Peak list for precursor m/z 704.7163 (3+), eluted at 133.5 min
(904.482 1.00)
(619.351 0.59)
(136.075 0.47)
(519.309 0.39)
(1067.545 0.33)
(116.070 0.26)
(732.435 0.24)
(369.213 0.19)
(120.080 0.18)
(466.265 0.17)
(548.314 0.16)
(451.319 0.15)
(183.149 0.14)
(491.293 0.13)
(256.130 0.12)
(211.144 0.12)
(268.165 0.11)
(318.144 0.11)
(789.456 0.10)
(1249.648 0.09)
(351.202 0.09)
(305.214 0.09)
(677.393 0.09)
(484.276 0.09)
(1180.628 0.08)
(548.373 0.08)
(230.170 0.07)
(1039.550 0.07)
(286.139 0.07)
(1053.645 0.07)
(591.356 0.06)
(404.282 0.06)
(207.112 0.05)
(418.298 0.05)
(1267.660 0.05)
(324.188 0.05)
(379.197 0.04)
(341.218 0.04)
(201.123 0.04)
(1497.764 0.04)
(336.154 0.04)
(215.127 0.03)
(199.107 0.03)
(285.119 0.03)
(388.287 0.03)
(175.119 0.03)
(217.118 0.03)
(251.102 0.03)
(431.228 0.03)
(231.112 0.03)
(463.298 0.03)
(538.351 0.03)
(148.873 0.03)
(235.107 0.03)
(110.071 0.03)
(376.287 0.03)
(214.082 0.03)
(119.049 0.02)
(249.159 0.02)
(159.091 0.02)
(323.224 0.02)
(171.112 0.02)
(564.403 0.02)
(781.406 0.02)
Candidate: [+304.2071]-WGALGDYLSFTIPLGTP, secure
Modified residues: a TMTpro tag on the N-terminus
Calculated mass: 2111.1264 Da
Precursor mass error: +0.3 ppm
Share of listed intensity explained: 76%
Protein: Gamma-secretase subunit PEN-2 (Psenen, Q9CQR7)
Residues: 85-101
Residues whose order the peaks leave open: F10-I12, P13-G15
Labelled peaks:
* 116.070 = y1
* 120.080 = Imm-F
* 136.075 = Imm-Y
* 159.091 = Imm-W
* 171.112 = int(LG)
* 183.149 = int(IP-CO)
* 199.107 = y2-H2O
* 201.123 = int(LS)
* 207.112 = int(SF-CO)
* 211.144 = int(IP)
* 217.118 = y2
* 235.107 = int(SF)
* 256.130 = y3-H2O
* 268.165 = int(PLG)
* 286.139 = int(LGD)
* 305.214 = intact tag
* 318.144 = int(SFT-H2O)
* 336.154 = int(SFT)
* 369.213 = y4-H2O
* 463.298 = a1
* 466.265 = y5-H2O
* 484.276 = y5
* 491.293 = b1
* 548.314 = b2
* 591.356 = a3
* 619.351 = b3
* 732.435 = b4
* 789.456 = b5
* 904.482 = b6
* 1039.550 = a7
* 1067.545 = b7
* 1180.628 = b8
* 1249.648 = b9-H2O
* 1267.660 = b9
* 1497.764 = b11-H2O

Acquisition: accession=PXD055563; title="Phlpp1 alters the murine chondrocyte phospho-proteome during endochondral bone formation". This one is from Mus musculus. Sample details: material: chondrocytes; extract: total protein (unenriched); fraction: 10. Cleavage enzyme: trypsin. Data acquired on Orbitrap Fusion Lumos.